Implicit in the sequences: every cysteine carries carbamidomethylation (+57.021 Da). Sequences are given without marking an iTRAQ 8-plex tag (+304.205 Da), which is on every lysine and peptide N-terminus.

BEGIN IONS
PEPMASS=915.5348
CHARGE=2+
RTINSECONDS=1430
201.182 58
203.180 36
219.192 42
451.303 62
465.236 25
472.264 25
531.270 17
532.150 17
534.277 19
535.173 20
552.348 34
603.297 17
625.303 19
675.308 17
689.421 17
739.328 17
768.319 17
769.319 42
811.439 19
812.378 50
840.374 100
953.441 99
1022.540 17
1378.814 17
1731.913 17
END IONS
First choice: CCSGAIIVLTK, high
Elemental formula: C65[13C]14H140N20[15N]2O22S2
Theoretical neutral mass: 1829.0364 Da
Matched intensity: 33%
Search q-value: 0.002
Observed mass: 1829.055 Da
Ion assignments: 465.24 [b1] | 769.32 [b4] | 840.37 [b5] | 953.44 [b6]

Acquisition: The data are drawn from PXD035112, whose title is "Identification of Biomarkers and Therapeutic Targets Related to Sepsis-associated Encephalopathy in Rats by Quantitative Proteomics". Sample organism: Rattus norvegicus. Sample details: strain: Sprague-Dawley; material: whole brain tissue; time: 24 h after surgery; mixed groups: cecal ligation and puncture sepsis and sham surgery. The protease used was trypsin. Instrument of acquisition: TripleTOF 5600.